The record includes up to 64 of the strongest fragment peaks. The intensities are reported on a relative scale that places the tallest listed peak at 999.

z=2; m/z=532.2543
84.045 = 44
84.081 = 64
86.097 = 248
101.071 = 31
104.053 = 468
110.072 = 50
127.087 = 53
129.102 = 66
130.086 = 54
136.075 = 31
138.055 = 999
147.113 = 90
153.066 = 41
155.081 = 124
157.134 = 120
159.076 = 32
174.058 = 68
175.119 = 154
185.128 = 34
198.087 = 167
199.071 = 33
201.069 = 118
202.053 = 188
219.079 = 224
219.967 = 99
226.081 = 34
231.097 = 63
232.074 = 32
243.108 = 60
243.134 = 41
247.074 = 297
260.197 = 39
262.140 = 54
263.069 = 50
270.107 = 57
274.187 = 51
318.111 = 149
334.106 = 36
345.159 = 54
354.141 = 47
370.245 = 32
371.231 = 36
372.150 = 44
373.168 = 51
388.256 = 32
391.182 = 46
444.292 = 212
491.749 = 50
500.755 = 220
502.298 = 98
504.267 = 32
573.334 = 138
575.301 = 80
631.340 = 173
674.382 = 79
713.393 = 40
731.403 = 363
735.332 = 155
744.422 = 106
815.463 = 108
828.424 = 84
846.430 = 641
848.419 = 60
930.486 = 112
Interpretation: GSALC[Carbamidomethyl]ALEDK 90%
Chemical formula: C43H74N12O17S | Calculated monoisotopic mass: 1062.5016 Da | Mass error: -7.1 ppm | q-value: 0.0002 | Taxon: Drosophila melanogaster | Observed mass: 1062.494 Da
Peak annotations: imm. E-H2O (84.045) | imm. K-NH3 (84.081) | imm. L/I (86.097) | y_1-H2O (129.102) | y_1-NH3 (130.086) | y_1 (147.113) | b_3-H2O (198.087) | y_2 (262.140) | y_3-H2O (373.168) | y_3 (391.182) | y_4 (504.267) | y_5 (575.301) | y_6 (735.332) | y_7 (848.419)
Apparently also in the isolation window: MDALENQLK (2+), giving b_2 (247.074) | y_2 (260.197) | b_3 (318.111) | y_3 (388.256) | y_4 (502.298) | y_5 (631.340) | y_6 (744.422) | y_7 (815.463) | y_8 (930.486)

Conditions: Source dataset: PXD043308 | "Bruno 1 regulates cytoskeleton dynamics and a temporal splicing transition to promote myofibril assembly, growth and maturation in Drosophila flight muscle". Species: Drosophila melanogaster. Conditions of this sample: material: flight muscle. Proteolytic enzyme: trypsin. Instrument = Q Exactive HF; fragmentation = HCD.